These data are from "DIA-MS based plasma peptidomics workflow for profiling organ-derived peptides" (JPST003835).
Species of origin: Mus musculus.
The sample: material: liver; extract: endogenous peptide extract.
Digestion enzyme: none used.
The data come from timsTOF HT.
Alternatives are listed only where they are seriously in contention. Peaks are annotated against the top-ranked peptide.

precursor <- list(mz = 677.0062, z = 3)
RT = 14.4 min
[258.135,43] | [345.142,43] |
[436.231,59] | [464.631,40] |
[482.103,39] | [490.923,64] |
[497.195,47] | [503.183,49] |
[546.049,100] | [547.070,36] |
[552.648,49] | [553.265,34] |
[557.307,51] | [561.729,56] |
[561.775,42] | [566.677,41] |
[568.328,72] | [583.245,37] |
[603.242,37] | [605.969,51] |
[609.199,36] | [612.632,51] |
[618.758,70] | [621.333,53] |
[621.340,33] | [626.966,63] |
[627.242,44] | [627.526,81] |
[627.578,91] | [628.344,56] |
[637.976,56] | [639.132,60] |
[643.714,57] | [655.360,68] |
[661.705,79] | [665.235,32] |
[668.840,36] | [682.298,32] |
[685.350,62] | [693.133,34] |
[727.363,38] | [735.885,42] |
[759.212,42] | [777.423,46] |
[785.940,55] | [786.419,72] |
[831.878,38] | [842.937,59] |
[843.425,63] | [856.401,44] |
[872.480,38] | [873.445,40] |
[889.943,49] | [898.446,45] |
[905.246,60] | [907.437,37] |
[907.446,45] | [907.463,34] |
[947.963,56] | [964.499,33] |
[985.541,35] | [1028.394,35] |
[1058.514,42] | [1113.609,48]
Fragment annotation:
- y9++, 436.231
- y12++ +EQL, 621.333
- y13++ +Q, 685.350
- y14++ +T, 735.885
- y16++ +DV, 842.937
- y17++ +E, 907.446
- b3 +TNE, 345.142
- y17-H2O++, 898.446
- b14-H2O++, 727.363
Leading candidate: TNEDVTQEQLGGAKTHTTV [90%]
Elemental formula: C83H137N25O34 | Calculated mass: 2027.9760 Da | Precursor mass error: +10.2 ppm | Share of listed intensity explained: 14% | Bonds covered: 6 of 18 | From protein: Propionyl-CoA carboxylase beta chain, mitochondrial (Pccb, Q99MN9) | Location: 237-255 | Organism: Mus musculus | Observed mass: 2027.997 Da